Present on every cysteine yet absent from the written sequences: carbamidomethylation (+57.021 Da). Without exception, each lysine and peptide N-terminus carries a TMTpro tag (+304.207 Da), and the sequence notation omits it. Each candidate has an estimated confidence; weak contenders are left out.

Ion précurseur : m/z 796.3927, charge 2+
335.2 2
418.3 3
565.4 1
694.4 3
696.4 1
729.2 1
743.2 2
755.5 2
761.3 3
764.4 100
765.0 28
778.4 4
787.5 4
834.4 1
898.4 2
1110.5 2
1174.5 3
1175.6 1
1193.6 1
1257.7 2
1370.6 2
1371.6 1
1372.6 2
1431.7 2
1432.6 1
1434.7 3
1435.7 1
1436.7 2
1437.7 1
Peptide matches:
1. LFESM(+15.99)LSECR (90%)
Modified residues: oxidation on M5 | Elemental formula: C61[13C]7H111N15[15N]2O22S2 | Monoisotopic mass: 1590.7707 Da | Explained intensity: 67% | From protein: Signal recognition particle subunit SRP68 (SRP68, Q9UHB9) | Species: Homo sapiens | Measured neutral mass: 1590.771 Da | Residues whose order the peaks leave open: S4-E8, C9-R10
Labelled peaks: y(2) at 335.2 | y(7) at 898.4 | y(9) at 1174.5 | b(1) at 418.3 | b(2) at 565.4 | b(3) at 694.4 | b(8) at 1257.7 | b(4)-NH3 at 764.4 | parent-H2O^2+ at 787.5 | y(9) 13C at 1175.6

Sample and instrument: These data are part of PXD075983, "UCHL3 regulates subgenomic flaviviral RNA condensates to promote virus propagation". Species: Homo sapiens. Sample conditions: strain: HEK293; material: streptavidin pulldown of cell lysate; extract: biotinylated proteins (BASU proximity labelling, streptavidin enrichment); mixed conditions: ZIKV sfRNA-BoxB or control RNA motif, Zika virus or mock infection. Protease for the digest: trypsin. These are CID spectra acquired on Q Exactive HF. The fragment scans are low resolution (about ±0.5 m/z).